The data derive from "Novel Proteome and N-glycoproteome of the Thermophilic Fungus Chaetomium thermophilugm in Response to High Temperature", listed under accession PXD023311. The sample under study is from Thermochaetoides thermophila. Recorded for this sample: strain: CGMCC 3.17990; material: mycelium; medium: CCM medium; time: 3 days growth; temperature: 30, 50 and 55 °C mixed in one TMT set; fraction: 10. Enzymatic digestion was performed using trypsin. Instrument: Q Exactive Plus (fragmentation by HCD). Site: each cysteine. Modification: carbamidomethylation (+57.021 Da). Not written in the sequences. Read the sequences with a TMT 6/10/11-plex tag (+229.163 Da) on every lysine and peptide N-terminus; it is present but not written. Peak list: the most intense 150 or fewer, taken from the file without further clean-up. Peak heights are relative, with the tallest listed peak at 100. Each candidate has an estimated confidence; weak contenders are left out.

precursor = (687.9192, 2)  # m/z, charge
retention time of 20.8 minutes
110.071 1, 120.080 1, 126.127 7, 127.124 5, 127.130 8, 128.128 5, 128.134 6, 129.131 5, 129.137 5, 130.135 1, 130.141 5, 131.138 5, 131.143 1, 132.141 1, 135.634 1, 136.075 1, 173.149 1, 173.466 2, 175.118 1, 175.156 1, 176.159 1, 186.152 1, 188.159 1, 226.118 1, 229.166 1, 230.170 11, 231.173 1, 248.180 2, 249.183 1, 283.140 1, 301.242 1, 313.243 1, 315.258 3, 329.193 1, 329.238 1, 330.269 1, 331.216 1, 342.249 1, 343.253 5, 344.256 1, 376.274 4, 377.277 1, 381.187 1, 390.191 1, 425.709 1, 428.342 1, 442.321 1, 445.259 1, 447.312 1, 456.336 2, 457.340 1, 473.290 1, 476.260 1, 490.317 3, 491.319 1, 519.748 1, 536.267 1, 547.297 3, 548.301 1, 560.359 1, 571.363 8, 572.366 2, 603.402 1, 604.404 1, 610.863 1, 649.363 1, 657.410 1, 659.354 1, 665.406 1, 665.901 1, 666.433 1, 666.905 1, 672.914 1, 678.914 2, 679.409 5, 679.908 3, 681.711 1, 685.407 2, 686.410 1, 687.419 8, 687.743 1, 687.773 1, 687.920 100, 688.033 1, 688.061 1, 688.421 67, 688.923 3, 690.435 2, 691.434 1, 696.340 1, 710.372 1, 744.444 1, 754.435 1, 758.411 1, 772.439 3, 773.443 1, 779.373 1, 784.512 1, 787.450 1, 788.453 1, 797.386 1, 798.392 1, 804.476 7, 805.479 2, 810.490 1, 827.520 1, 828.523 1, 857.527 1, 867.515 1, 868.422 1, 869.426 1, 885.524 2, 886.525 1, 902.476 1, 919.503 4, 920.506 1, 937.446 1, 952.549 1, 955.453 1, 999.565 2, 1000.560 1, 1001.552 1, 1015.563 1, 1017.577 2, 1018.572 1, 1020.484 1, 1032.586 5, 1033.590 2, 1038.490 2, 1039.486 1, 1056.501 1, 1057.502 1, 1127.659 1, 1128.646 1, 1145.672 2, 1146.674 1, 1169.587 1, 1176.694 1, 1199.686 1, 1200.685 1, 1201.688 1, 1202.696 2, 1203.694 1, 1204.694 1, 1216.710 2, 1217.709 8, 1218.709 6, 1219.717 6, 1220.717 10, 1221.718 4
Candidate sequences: {"LLDNSINK": 0.99}
Calculated mass: 1373.8284 Da; Mass error: -3.3 ppm; Taxon: Chaetomium thermophilum; Residues whose order the peaks leave open: none
Identified fragments:
| m/z | ion |
|---|---|
| 126.13 | tag reporter |
| 127.12 | tag reporter |
| 127.13 | tag reporter |
| 128.13 | tag reporter |
| 128.13 | tag reporter |
| 129.13 | tag reporter |
| 129.14 | tag reporter |
| 130.14 | tag reporter |
| 130.14 | tag reporter |
| 131.14 | tag reporter |
| 131.14 | tag reporter |
| 132.14 | tag reporter isotope |
| 230.17 | intact tag |
| 231.17 | intact tag isotope |
| 315.26 | a1 |
| 343.25 | b1 |
| 344.26 | b1 isotope |
| 376.27 | y1 |
| 377.28 | y1 isotope |
| 428.34 | a2 |
| 456.34 | b2 |
| 457.34 | b2 isotope |
| 473.29 | y2-NH3 |
| 490.32 | y2 |
| 491.32 | y2 isotope |
| 571.36 | b3 |
| 572.37 | b3 isotope |
| 603.40 | y3 |
| 604.40 | y3 isotope |
| 657.41 | a4 |
| 678.91 | precursor-H2O++ |
| 679.41 | precursor-NH3++ |
| 679.91 | precursor-NH3++ isotope |
| 685.41 | b4 |
| 686.41 | b4 isotope |
| 687.92 | precursor++ |
| 688.42 | precursor++ isotope |
| 688.92 | precursor++ 2nd isotope |
| 690.44 | y4 |
| 691.43 | y4 isotope |
| 744.44 | a5 |
| 754.44 | b5-H2O |
| 772.44 | b5 |
| 773.44 | b5 isotope |
| 787.45 | y5-NH3 |
| 788.45 | y5-NH3 isotope |
| 804.48 | y5 |
| 805.48 | y5 isotope |
| 857.53 | a6 |
| 867.52 | b6-H2O |
| 885.52 | b6 |
| 886.53 | b6 isotope |
| 902.48 | y6-NH3 |
| 919.50 | y6 |
| 920.51 | y6 isotope |
| 999.57 | b7 |
| 1000.56 | b7 isotope |
| 1015.56 | y7-NH3 |
| 1032.59 | y7 |
| 1033.59 | y7 isotope |